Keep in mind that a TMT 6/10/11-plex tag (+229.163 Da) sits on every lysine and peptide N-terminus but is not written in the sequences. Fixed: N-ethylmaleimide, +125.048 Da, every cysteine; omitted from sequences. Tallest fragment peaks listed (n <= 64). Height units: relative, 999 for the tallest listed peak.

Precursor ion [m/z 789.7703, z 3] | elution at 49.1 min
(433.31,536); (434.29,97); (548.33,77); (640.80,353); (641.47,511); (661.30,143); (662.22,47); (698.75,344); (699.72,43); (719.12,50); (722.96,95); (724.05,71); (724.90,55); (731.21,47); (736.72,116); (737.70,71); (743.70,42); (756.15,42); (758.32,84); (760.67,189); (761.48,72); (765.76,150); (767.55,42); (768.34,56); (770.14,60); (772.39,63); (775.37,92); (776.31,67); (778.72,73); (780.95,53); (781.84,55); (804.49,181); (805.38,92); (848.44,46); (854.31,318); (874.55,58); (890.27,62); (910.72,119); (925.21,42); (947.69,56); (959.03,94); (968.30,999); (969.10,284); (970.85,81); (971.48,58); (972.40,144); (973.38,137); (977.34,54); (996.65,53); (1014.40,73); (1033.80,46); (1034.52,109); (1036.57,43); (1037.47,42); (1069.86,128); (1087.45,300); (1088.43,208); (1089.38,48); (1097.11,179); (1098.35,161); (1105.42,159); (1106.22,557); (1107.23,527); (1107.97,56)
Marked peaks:
433.31,y2
548.33,y3
661.30,y4
640.80,y7^2+
698.75,y8^2+
1034.52,y13^2+
972.40,b6
1087.45,b7
722.96,b8^2+
804.49,b9^2+
854.31,b10^2+
910.72,b11^2+
968.30,b12^2+
996.65,b13^2+
959.03,b12-18^2+
434.29,y2 M+1
662.22,y4 M+1
1088.43,b7 M+1
Best hit: ALCTNDDKYVIDGK [confident]
Formula: C96[13C]12H174N21[15N]3O32S
Theoretical neutral mass: 2366.2760 Da
Species: Mus musculus
Neutral mass: 2366.289 Da

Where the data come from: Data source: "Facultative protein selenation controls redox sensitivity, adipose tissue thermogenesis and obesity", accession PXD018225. Source organism: Mus musculus. The proteins were cleaved with trypsin. Instrument used: LTQ Orbitrap Velos. Fragmentation used: CID. Low-resolution MS/MS; allow 0.5 m/z on fragment masses.